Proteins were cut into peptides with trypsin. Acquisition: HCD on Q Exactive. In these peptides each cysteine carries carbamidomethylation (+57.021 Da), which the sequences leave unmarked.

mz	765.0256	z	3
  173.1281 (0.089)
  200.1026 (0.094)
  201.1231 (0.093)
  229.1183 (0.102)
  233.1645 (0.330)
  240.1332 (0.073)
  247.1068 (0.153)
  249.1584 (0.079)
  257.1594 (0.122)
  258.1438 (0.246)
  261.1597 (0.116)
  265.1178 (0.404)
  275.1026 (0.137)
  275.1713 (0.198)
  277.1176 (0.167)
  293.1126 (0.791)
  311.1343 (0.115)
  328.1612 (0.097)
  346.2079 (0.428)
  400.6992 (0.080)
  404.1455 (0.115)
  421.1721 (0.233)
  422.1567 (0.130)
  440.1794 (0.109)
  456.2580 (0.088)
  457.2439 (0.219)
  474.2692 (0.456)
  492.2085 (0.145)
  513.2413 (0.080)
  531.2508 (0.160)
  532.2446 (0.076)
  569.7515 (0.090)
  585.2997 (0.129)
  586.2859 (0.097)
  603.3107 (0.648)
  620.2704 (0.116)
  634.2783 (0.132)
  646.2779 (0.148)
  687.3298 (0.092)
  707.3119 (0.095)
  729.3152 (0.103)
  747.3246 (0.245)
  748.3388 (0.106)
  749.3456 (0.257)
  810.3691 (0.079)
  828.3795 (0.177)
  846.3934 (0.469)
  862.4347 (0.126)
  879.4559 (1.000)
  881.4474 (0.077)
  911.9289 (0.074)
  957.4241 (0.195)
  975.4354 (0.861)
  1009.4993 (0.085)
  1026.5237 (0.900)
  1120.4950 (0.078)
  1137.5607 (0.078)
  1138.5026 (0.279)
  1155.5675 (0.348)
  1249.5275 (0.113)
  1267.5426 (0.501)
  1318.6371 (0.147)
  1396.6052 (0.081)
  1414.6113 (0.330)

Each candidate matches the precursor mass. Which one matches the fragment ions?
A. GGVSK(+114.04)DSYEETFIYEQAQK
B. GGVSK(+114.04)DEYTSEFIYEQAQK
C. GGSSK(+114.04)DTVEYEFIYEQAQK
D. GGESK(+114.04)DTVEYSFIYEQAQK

(C)

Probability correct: 0.99
What each peak is:
- 173.1281: int(TV-CO)
- 200.1026: int(QA)
- 201.1231: int(TV)
- 229.1183: int(VE)
- 233.1645: int(FI-CO)
- 257.1594: y2-H2O
- 258.1438: y2-NH3
- 261.1597: int(FI)
- 265.1178: int(EY-CO)
- 275.1026: int(EY-H2O)
- 275.1713: y2
- 277.1176: int(EF)
- 293.1126: int(EY)
- 328.1612: int(QAQ)
- 346.2079: y3
- 404.1455: int(EYE-H2O)
- 421.1721: int(YEQ)
- 422.1567: int(EYE)
- 440.1794: int(YEF)
- 456.2580: y4-H2O
- 457.2439: y4-NH3
- 474.2692: y4
- 492.2085: int(YEQA)
- 513.2413: b5-H2O
- 531.2508: b5
- 569.7515: b10++
- 585.2997: y5-H2O
- 586.2859: y5-NH3
- 603.3107: y5
- 634.2783: b11++
- 646.2779: b6
- 729.3152: b7-H2O
- 747.3246: b7
- 749.3456: y6-NH3
- 828.3795: b8-H2O
- 846.3934: b8
- 862.4347: y7-NH3
- 879.4559: y7
- 957.4241: b9-H2O
- 975.4354: b9
- 1009.4993: y8-NH3
- 1026.5237: y8
- 1120.4950: b10-H2O
- 1137.5607: y9-H2O
- 1138.5026: b10
- 1155.5675: y9
- 1249.5275: b11-H2O
- 1267.5426: b11
- 1318.6371: y10
- 1396.6052: b12-H2O
- 1414.6113: b12